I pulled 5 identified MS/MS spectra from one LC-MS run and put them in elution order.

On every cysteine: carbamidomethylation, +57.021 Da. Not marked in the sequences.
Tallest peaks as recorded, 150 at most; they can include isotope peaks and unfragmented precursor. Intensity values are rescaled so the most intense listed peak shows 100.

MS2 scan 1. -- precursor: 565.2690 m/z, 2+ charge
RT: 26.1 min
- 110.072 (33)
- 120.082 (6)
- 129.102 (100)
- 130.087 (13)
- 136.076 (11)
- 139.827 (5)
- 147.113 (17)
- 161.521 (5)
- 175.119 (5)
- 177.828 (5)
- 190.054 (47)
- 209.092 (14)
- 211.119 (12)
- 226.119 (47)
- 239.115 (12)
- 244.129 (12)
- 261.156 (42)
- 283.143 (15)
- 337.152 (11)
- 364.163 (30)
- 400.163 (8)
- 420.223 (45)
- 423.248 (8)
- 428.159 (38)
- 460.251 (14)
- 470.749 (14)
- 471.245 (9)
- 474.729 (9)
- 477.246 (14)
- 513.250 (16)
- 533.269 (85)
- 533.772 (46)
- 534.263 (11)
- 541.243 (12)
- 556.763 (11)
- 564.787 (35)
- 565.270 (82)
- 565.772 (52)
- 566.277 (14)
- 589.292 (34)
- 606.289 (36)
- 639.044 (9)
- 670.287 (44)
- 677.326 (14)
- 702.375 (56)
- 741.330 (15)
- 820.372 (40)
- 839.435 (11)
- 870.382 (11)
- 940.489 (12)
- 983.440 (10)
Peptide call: [Acetyl]-M[Oxidation]THLEAQNK, probability 0.99
Mods: acetylation on the N-terminus and oxidation on M1
Molecular formula: C46H76N14O17S
Calculated mass: 1128.5234 Da
Intensity explained: 80%
Fragment assignments:
m/z 110.07: immonium H
m/z 129.10: y(1)-H2O+
m/z 130.09: y(1)-NH3+
m/z 147.11: y(1)+
m/z 190.05: b(1)+
m/z 211.12: internal TH-CO
m/z 239.12: internal TH
m/z 244.13: y(2)-NH3+
m/z 261.16: y(2)+
m/z 364.16: b(3)-CH4SO+
m/z 400.16: a(3)+
m/z 420.22: y(7)++
m/z 428.16: b(3)+
m/z 460.25: y(4)+
m/z 470.75: y(8)++
m/z 477.25: b(4)-CH4SO+
m/z 513.25: a(4)+
m/z 533.27: p-CH4SO++
m/z 533.77: p-CH4SO++ isotope
m/z 541.24: b(4)+
m/z 556.76: p-NH3++
m/z 565.27: p++
m/z 565.77: p++ isotope
m/z 566.28: p++ 2nd isotope
m/z 589.29: y(5)+
m/z 606.29: b(5)-CH4SO+
m/z 670.29: b(5)+
m/z 677.33: b(6)-CH4SO+
m/z 702.38: y(6)+
m/z 741.33: b(6)+
m/z 839.44: y(7)+
m/z 940.49: y(8)+
m/z 983.44: b(8)+

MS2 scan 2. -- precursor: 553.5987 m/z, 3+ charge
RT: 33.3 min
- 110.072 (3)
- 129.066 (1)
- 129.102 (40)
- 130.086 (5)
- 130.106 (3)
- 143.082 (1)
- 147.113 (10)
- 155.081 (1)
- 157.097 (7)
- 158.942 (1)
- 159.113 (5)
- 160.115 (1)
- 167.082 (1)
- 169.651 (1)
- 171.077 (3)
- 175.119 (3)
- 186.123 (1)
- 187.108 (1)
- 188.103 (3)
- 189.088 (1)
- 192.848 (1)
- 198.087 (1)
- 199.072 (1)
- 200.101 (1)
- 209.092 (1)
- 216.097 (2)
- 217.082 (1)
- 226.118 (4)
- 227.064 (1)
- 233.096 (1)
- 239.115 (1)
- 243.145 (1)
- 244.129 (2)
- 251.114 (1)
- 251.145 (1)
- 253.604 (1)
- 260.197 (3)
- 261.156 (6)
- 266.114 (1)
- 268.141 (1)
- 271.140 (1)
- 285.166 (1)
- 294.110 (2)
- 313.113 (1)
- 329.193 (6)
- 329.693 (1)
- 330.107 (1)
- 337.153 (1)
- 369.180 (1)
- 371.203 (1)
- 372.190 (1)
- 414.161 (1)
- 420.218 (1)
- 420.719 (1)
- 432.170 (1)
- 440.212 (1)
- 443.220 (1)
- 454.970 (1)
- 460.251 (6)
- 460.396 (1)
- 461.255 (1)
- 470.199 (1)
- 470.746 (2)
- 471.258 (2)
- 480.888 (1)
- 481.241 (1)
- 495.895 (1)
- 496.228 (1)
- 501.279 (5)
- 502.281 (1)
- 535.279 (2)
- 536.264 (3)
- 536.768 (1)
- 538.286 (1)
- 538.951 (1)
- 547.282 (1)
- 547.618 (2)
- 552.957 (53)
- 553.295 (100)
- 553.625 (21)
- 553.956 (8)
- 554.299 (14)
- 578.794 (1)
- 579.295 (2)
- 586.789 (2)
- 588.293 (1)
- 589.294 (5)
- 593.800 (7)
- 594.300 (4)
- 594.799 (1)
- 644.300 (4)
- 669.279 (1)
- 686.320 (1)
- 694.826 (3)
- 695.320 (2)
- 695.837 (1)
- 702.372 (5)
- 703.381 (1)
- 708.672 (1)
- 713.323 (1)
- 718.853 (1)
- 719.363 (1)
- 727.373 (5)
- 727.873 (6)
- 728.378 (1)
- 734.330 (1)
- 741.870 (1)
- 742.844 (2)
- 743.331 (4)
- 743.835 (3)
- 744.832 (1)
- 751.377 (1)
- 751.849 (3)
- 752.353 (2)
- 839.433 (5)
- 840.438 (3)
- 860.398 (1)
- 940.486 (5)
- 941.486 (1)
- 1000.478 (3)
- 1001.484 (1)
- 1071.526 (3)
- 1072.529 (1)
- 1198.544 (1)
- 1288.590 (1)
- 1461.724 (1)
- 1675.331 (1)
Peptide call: GVNTDTMTHLEAQNK, probability 0.99
Mods: none
Molecular formula: C67H111N21O26S
Calculated mass: 1657.7730 Da
Intensity explained: 34%
Fragment assignments:
m/z 110.07: immonium H
m/z 129.10: a(2)+
m/z 130.09: y(1)-NH3+
m/z 130.11: a(2)+ isotope
m/z 147.11: y(1)+
m/z 157.10: b(2)+
m/z 188.10: internal NT-CO
m/z 189.09: internal TD-CO
m/z 198.09: internal NT-H2O
m/z 199.07: internal TD-H2O
m/z 200.10: internal AQ
m/z 216.10: internal NT
m/z 217.08: internal TD
m/z 233.10: internal TM
m/z 239.12: internal TH
m/z 243.15: a(3)+
m/z 244.13: y(2)-NH3+
m/z 261.16: y(2)+
m/z 271.14: b(3)+
m/z 371.20: y(3)-H2O+
m/z 372.19: b(4)+
m/z 420.22: y(7)++
m/z 420.72: y(7)++ isotope
m/z 432.17: internal NTDT
m/z 443.22: y(4)-NH3+
m/z 460.25: y(4)+
m/z 461.26: y(4)+ isotope
m/z 470.20: b(9)-H2O++
m/z 470.75: y(8)++
m/z 481.24: internal THLE
m/z 536.26: y(9)++
m/z 536.77: y(9)++ isotope
m/z 586.79: y(10)++
m/z 589.29: y(5)+
m/z 644.30: y(11)++
m/z 686.32: y(12)-NH3++
m/z 694.83: y(12)++
m/z 702.37: y(6)+
m/z 703.38: y(6)+ isotope
m/z 742.84: y(13)-H2O++
m/z 743.33: y(13)-NH3++
m/z 743.84: y(13)-NH3++ isotope
m/z 751.85: y(13)++
m/z 752.35: y(13)++ isotope
m/z 839.43: y(7)+
m/z 840.44: y(7)+ isotope
m/z 940.49: y(8)+
m/z 941.49: y(8)+ isotope
m/z 1071.53: y(9)+
m/z 1072.53: y(9)+ isotope

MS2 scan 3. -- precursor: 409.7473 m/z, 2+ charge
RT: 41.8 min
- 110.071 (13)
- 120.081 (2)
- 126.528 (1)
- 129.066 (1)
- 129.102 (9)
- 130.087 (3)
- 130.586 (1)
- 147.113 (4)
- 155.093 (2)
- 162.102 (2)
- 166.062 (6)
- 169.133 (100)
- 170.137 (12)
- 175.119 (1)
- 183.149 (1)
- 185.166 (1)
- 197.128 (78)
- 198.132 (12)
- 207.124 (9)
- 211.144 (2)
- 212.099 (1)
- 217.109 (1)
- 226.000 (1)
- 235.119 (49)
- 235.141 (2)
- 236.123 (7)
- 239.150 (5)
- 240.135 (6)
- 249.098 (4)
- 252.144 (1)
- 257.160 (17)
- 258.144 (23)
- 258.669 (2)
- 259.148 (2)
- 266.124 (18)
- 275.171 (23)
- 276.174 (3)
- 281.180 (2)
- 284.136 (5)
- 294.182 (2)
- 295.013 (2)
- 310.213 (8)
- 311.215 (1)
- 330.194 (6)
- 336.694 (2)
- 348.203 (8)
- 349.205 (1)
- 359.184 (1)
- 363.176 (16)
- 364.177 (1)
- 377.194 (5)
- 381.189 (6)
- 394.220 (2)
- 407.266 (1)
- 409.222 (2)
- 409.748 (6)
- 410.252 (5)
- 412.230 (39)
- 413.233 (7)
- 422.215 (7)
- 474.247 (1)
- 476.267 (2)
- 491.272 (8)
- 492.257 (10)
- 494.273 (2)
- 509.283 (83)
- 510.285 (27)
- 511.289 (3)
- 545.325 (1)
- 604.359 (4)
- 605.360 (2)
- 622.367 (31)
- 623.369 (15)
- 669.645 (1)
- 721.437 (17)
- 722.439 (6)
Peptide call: PVIPHQK, probability 0.99
Mods: none
Molecular formula: C38H63N11O9
Calculated mass: 817.4810 Da
Intensity explained: 88%
Fragment assignments:
m/z 110.07: immonium H
m/z 129.10: y(1)-H2O+
m/z 130.09: y(1)-NH3+
m/z 147.11: y(1)+
m/z 169.13: a(2)+
m/z 170.14: a(2)+ isotope
m/z 183.15: internal IP-CO
m/z 197.13: b(2)+
m/z 198.13: b(2)+ isotope
m/z 207.12: internal PH-CO
m/z 211.14: internal IP
m/z 235.12: internal PH
m/z 236.12: internal PH isotope
m/z 257.16: y(2)-H2O+
m/z 258.14: y(2)-NH3+
m/z 259.15: y(2)-NH3+ isotope
m/z 266.12: internal HQ
m/z 275.17: y(2)+
m/z 276.17: y(2)+ isotope
m/z 310.21: b(3)+
m/z 311.22: b(3)+ isotope
m/z 336.69: b(6)++
m/z 348.20: internal IPH
m/z 349.21: internal IPH isotope
m/z 363.18: internal PHQ
m/z 364.18: internal PHQ isotope
m/z 394.22: y(3)-H2O+
m/z 407.27: b(4)+
m/z 409.75: p++
m/z 410.25: p++ isotope
m/z 412.23: y(3)+
m/z 413.23: y(3)+ isotope
m/z 491.27: y(4)-H2O+
m/z 492.26: y(4)-NH3+
m/z 509.28: y(4)+
m/z 510.29: y(4)+ isotope
m/z 511.29: y(4)+ 2nd isotope
m/z 622.37: y(5)+
m/z 623.37: y(5)+ isotope
m/z 721.44: y(6)+
m/z 722.44: y(6)+ isotope

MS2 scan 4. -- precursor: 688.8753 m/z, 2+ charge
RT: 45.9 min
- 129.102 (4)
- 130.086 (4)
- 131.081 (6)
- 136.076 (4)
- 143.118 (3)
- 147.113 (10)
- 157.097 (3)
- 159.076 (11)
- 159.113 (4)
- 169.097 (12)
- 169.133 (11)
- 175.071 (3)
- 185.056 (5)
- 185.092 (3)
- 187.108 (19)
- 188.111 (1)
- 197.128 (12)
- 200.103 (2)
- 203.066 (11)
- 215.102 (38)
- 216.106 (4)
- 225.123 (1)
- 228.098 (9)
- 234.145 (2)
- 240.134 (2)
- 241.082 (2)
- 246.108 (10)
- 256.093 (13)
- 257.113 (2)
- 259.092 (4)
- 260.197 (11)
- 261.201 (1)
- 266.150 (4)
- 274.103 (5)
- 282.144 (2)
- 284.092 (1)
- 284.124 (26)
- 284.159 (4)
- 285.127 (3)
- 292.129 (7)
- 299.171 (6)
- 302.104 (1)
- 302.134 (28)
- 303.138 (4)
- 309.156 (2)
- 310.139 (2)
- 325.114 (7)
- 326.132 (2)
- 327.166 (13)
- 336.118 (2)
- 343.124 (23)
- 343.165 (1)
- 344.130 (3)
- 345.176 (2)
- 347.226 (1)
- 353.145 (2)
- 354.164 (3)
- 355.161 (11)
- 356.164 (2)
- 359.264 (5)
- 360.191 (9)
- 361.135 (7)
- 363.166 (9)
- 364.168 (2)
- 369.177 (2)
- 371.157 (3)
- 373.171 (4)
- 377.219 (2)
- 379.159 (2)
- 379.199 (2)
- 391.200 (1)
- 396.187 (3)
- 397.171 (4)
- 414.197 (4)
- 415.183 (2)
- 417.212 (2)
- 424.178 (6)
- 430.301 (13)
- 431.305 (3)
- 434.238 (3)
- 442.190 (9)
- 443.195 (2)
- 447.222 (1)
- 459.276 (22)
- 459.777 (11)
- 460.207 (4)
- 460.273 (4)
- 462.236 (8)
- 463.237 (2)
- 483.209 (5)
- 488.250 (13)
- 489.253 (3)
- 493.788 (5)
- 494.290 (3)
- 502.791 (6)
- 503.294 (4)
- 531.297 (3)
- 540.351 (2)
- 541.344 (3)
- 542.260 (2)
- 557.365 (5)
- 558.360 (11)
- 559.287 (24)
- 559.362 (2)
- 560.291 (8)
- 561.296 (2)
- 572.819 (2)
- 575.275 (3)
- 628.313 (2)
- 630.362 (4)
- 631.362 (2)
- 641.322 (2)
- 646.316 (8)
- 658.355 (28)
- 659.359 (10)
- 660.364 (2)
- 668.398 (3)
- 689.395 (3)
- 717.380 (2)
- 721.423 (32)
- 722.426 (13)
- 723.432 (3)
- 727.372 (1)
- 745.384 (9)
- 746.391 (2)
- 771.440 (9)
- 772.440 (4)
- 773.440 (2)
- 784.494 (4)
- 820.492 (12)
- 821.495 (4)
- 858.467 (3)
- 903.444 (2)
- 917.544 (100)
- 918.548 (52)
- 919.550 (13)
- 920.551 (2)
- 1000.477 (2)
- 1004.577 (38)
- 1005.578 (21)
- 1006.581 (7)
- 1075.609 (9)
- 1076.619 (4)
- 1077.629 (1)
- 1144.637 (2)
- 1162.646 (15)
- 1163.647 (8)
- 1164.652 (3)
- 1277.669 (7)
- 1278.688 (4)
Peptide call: VDSASPVYQAVIK, probability 0.99
Mods: none
Molecular formula: C62H101N15O20
Calculated mass: 1375.7347 Da
Intensity explained: 79%
Fragment assignments:
m/z 129.10: y(1)-H2O+
m/z 130.09: y(1)-NH3+
m/z 131.08: internal SA-CO
m/z 136.08: immonium Y
m/z 147.11: y(1)+
m/z 157.10: internal SP-CO
m/z 159.08: internal SA
m/z 169.13: internal PV-CO
m/z 175.07: internal DS-CO
m/z 185.06: internal DS-H2O
m/z 185.09: internal SP
m/z 187.11: a(2)+
m/z 188.11: a(2)+ isotope
m/z 197.13: internal PV
m/z 200.10: internal QA
m/z 203.07: internal DS
m/z 215.10: b(2)+
m/z 216.11: b(2)+ isotope
m/z 228.10: internal SAS-H2O
m/z 246.11: internal SAS
m/z 256.09: internal DSA-H2O
m/z 260.20: y(2)+
m/z 261.20: y(2)+ isotope
m/z 266.15: internal SPV-H2O
m/z 274.10: internal DSA
m/z 284.12: b(3)-H2O+
m/z 284.16: internal SPV
m/z 285.13: b(3)-H2O+ isotope
m/z 292.13: internal YQ
m/z 299.17: internal QAV
m/z 302.13: b(3)+
m/z 303.14: b(3)+ isotope
m/z 345.18: a(4)+
m/z 355.16: b(4)-H2O+
m/z 356.16: b(4)-H2O+ isotope
m/z 359.26: y(3)+
m/z 360.19: internal PVY
m/z 361.14: internal DSAS
m/z 363.17: internal YQA
m/z 364.17: internal YQA isotope
m/z 373.17: b(4)+
m/z 391.20: internal VYQ
m/z 430.30: y(4)+
m/z 431.31: y(4)+ isotope
m/z 442.19: b(5)-H2O+
m/z 443.20: b(5)-H2O+ isotope
m/z 447.22: internal SPVY
m/z 459.28: y(8)++
m/z 459.78: y(8)++ isotope
m/z 460.21: b(5)+
m/z 462.24: internal VYQA
m/z 463.24: internal VYQA isotope
m/z 488.25: internal PVYQ
m/z 489.25: internal PVYQ isotope
m/z 493.79: y(9)-H2O++
m/z 494.29: y(9)-H2O++ isotope
m/z 502.79: y(9)++
m/z 503.29: y(9)++ isotope
m/z 558.36: y(5)+
m/z 559.29: internal PVYQA
m/z 559.36: y(5)+ isotope
m/z 560.29: internal PVYQA isotope
m/z 561.30: internal PVYQA 2nd isotope
m/z 572.82: y(11)-H2O++
m/z 658.36: internal PVYQAV
m/z 659.36: internal PVYQAV isotope
m/z 660.36: internal PVYQAV 2nd isotope
m/z 721.42: y(6)+
m/z 722.43: y(6)+ isotope
m/z 723.43: y(6)+ 2nd isotope
m/z 820.49: y(7)+
m/z 821.50: y(7)+ isotope
m/z 917.54: y(8)+
m/z 918.55: y(8)+ isotope
m/z 919.55: y(8)+ 2nd isotope
m/z 920.55: y(8)+ 3rd isotope
m/z 1000.48: b(10)-H2O+
m/z 1004.58: y(9)+
m/z 1005.58: y(9)+ isotope
m/z 1006.58: y(9)+ 2nd isotope
m/z 1075.61: y(10)+
m/z 1076.62: y(10)+ isotope
m/z 1077.63: y(10)+ 2nd isotope
m/z 1144.64: y(11)-H2O+
m/z 1162.65: y(11)+
m/z 1163.65: y(11)+ isotope
m/z 1164.65: y(11)+ 2nd isotope
m/z 1277.67: y(12)+

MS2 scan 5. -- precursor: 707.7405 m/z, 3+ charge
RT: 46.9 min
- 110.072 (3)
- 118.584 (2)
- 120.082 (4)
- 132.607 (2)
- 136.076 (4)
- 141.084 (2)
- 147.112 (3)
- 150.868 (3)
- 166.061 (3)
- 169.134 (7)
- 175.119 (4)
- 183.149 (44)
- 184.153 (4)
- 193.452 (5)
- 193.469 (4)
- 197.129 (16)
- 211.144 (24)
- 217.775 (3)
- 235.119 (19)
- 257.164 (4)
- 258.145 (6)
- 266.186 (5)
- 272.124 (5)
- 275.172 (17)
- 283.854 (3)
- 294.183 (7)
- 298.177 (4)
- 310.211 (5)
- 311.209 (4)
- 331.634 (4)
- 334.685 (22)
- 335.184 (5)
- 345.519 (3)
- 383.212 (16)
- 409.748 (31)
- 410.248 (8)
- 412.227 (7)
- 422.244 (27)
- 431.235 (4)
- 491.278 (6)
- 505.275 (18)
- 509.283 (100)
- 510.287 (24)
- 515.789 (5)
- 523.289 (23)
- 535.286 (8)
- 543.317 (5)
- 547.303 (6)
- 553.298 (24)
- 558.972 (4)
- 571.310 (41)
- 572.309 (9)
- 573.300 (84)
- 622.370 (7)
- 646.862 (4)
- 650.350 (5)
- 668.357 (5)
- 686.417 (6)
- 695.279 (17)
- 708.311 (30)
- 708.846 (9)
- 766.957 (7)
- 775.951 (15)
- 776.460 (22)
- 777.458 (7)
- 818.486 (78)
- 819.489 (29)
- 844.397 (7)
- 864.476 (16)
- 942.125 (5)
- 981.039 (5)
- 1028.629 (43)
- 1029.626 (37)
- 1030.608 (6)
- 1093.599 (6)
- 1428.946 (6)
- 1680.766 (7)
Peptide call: PISTTAPPVQTPLPVIPHQK, probability 0.99
Mods: none
Molecular formula: C98H161N25O27
Calculated mass: 2120.1994 Da
Intensity explained: 65%
Fragment assignments:
m/z 110.07: immonium H
m/z 147.11: y(1)+
m/z 169.13: internal PV-CO
m/z 183.15: a(2)+
m/z 184.15: a(2)+ isotope
m/z 197.13: internal PV
m/z 211.14: b(2)+
m/z 235.12: internal PH
m/z 258.15: y(2)-NH3+
m/z 275.17: y(2)+
m/z 294.18: internal PPV
m/z 298.18: b(3)+
m/z 310.21: internal LPV
m/z 409.75: y(7)++
m/z 410.25: y(7)++ isotope
m/z 412.23: y(3)+
m/z 509.28: y(4)+
m/z 510.29: y(4)+ isotope
m/z 523.29: internal PPVQT
m/z 543.32: a(6)+
m/z 553.30: b(6)-H2O+
m/z 571.31: b(6)+
m/z 572.31: b(6)+ isotope
m/z 622.37: y(5)+
m/z 650.35: b(7)-H2O+
m/z 668.36: b(7)+
m/z 766.96: y(14)-H2O++
m/z 775.95: y(14)++
m/z 776.46: y(14)++ isotope
m/z 818.49: y(7)+
m/z 819.49: y(7)+ isotope
m/z 864.48: b(9)+
m/z 1028.63: y(9)+
m/z 1029.63: y(9)+ isotope
m/z 1093.60: b(11)+

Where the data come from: Sample from Homo sapiens. The technique used to fragment the peptides was HCD.